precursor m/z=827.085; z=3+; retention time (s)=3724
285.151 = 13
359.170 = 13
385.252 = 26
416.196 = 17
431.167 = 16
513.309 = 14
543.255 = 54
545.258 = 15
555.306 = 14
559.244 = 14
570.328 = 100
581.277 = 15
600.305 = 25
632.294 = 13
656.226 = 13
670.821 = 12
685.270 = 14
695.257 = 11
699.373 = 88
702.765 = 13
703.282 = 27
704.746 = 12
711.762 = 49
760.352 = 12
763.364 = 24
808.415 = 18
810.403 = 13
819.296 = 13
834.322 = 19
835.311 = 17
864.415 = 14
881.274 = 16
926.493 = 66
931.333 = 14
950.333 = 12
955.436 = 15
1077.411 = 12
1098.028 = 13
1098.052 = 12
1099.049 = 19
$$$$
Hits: {"GAGVPAFYTPTGYGTLVQEGGAPIR": "high, 90%"}
Mods: none; Chemical formula: C113H171N29O34; Bond coverage: 9 of 24; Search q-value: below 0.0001; Order not fixed by the main ion series: G1-V4, P5-F7, P10-L16, V17-Q18, G21-A22, P23-R25
Peak labels: 570.328 y6; 699.373 y7; 926.493 y9; 385.252 y3; 600.305 b7; 763.364 b8; 808.415 y16^2; 864.415 b9; 513.309 y5; 810.403 y8-NH3; 285.151 b4; 1098.052 y21^2

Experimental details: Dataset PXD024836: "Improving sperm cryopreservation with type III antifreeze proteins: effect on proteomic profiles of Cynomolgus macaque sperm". Experimental condition: organism: Macaca fascicularis; material: sperm. Enzymatic digestion was performed using trypsin. Instrument of acquisition: timsTOF Pro.